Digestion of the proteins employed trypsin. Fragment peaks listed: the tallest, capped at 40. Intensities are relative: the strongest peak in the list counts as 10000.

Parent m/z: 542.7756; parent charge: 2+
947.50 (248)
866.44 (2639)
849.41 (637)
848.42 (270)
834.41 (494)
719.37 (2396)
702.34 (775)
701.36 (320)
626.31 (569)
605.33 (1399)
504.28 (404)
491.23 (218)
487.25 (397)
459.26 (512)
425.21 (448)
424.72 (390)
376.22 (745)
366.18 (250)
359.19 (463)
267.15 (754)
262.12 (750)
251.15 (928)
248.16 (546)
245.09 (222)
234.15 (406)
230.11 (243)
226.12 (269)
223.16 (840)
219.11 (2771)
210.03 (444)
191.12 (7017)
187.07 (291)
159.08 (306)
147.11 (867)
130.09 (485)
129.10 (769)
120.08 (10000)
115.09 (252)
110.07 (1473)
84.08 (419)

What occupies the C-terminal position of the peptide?
K = lysine.

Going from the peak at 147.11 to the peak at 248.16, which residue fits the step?
The residue mass of threonine (T) is 101.05, which matches the gap of 101.05.

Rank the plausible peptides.
AFFNTQQTK - confident, 99%

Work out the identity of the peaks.
84.08 -> imm(K-NH3) | 120.08 -> imm(F) | 129.10 -> y1-H2O | 130.09 -> y1-NH3 | 147.11 -> y1 | 191.12 -> a2 | 219.11 -> b2 | 230.11 -> internal TQ | 248.16 -> y2 | 262.12 -> internal FN | 359.19 -> y3-NH3 | 366.18 -> b3 | 376.22 -> y3 | 424.72 -> y7-H2O++ | 425.21 -> y7-NH3++ | 487.25 -> y4-NH3 | 491.23 -> internal FNTQ | 504.28 -> y4 | 605.33 -> y5 | 701.36 -> y6-H2O | 702.34 -> y6-NH3 | 719.37 -> y6 | 848.42 -> y7-H2O | 849.41 -> y7-NH3 | 866.44 -> y7
Looks chimeric with: HLNFNPQSK, 2+, precursor 542.78. Ions: 234.15 -> y2 | 251.15 -> b2 | 459.26 -> y4 | 626.31 -> b5 | 834.41 -> y7 | 947.50 -> y8